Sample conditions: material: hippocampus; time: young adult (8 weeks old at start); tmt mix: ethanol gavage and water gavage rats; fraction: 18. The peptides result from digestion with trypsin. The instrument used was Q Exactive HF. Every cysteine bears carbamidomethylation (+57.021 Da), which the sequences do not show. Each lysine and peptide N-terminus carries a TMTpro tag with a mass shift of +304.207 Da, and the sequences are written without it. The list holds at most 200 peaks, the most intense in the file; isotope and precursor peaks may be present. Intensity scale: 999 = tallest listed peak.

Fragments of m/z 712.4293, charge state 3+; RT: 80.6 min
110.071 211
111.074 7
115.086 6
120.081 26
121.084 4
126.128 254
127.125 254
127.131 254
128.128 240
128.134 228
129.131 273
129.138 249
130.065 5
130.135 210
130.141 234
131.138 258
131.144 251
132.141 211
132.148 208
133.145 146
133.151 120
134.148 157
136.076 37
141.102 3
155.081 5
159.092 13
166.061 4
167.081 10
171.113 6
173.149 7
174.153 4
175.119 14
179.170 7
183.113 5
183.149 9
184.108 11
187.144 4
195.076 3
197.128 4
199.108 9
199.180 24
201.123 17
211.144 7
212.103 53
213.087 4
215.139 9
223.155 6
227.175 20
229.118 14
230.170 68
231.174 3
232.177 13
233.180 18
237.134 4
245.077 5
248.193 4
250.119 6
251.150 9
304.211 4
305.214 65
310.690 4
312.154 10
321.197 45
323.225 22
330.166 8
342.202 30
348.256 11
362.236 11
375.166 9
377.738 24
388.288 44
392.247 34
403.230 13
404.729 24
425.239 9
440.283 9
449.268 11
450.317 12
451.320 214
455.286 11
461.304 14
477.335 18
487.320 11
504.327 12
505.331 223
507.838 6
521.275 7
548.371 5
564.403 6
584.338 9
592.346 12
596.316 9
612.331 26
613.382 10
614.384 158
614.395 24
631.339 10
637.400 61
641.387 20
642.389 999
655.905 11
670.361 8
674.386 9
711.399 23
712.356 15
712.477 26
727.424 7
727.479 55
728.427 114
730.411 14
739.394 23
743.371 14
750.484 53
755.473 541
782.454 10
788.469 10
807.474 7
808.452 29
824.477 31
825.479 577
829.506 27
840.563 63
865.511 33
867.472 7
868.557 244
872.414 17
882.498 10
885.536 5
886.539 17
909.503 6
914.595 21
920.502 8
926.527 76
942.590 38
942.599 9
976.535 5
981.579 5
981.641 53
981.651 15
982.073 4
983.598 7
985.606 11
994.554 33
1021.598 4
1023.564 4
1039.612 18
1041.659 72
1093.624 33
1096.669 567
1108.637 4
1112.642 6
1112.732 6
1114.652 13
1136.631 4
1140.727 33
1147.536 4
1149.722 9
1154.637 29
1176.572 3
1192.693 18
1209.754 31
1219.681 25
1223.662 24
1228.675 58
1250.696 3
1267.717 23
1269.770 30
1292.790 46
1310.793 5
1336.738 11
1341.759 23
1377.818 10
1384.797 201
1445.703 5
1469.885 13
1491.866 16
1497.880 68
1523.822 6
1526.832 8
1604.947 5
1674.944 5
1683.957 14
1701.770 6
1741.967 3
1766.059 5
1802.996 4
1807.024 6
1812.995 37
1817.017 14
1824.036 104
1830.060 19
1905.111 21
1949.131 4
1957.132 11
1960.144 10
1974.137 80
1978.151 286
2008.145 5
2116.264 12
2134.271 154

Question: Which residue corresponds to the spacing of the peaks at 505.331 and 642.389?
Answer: The separation is 137.058, consistent with histidine (H) at residue mass 137.059.

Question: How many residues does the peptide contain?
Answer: 13 residues long.

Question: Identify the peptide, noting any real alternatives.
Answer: SIHIILDLTPNYK
Reliability: 99%
Also possible: nothing close

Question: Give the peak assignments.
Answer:
642.389: b3
825.479: y4
1096.669: b7
755.473: b4
129.131: reporter ion
131.138: reporter ion
126.128: reporter ion
127.125: reporter ion
127.131: reporter ion
131.144: reporter ion
129.138: reporter ion
868.557: b5
128.128: reporter ion
130.141: reporter ion
128.134: reporter ion
505.331: b2
451.320: y1
132.141: reporter ion
110.071: immonium H
130.135: reporter ion
132.148: reporter ion
614.384: y2
134.148: reporter ion
133.145: reporter ion
133.151: reporter ion
728.427: y3
926.527: y5
305.214: intact tag
840.563: a5
727.479: a4
981.641: b6
212.103: internal PN
1292.790: b9-H2O
136.076: immonium Y
392.247: b1
1209.754: b8
342.202: internal ILD
1154.637: y7
808.452: y4-NH3
199.180: internal II-CO
404.729: y4-NH3++
614.395: a3
1267.717: y8
227.175: internal II
1039.612: y6
477.335: a2
201.123: internal LD-CO
229.118: internal LD
655.905: b9++
487.320: b2-H2O
184.108: internal PN-CO
455.286: internal IILD
312.154: internal DLT-H2O
215.139: internal LT
375.166: internal PNY
251.150: internal IH
199.108: internal TP
330.166: internal DLT
807.474: y4-H2O
111.074: immonium H isotope
171.113: internal TP-CO
909.503: y5-NH3
223.155: internal IH-CO
1310.793: b9
1136.631: y7-H2O
1021.598: y6-H2O
197.128: internal LT-H2O
187.144: internal LT-CO
1250.696: y8-NH3

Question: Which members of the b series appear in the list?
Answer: b1, b2, b3, b4, b5, b6, b7, b8 and b9.

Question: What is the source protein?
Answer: Amino acid transporter heavy chain SLC3A2 (Slc3a2, Q794F9), residues 194 to 206.

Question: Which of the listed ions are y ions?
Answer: y1, y2, y3, y4, y5, y6, y7 and y8.